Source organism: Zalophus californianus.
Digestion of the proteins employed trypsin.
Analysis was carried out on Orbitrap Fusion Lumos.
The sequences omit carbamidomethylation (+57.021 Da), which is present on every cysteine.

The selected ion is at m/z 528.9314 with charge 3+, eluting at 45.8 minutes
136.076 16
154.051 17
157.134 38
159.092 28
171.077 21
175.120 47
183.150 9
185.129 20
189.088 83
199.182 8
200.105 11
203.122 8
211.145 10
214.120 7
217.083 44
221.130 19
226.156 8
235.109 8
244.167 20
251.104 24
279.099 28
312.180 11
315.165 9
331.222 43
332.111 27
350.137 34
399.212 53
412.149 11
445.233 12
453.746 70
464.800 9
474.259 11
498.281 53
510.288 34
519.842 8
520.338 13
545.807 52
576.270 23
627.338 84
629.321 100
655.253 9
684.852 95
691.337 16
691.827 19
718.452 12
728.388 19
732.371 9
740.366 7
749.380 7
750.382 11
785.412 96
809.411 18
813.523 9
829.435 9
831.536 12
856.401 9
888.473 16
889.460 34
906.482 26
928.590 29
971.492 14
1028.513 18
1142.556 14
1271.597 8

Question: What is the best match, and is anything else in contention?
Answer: SEDYALPTYVDRR
Certainty: 90%
Alternative assignments: n/a

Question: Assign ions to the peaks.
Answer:
mz,ion
684.852,y11^2
627.338,y10^2
189.088,a2
453.746,y7^2
545.807,y9^2
175.120,y1
217.083,b2
331.222,y2
350.137,int(DYA)
510.288,y8^2
889.460,y7-NH3
279.099,int(DY)
332.111,b3
906.482,y7
251.104,int(DY-CO)
576.270,int(PTYVD)
136.076,Y immonium
888.473,y7-H2O
445.233,y7-NH3^2
211.145,int(LP)
732.371,int(PTYVDR)
183.150,int(LP-CO)
235.109,int(YA)
749.380,y12^2
740.366,y12-H2O^2
Probably mixed in: LAQENGWGVMVSHR (3+), giving b2 185.129, y2 312.180, y3 399.212, y4 498.281, y5 629.321, y6 728.388, y7 785.412, b8 856.401, y8 971.492, y9 1028.513, y10 1142.556, y11 1271.597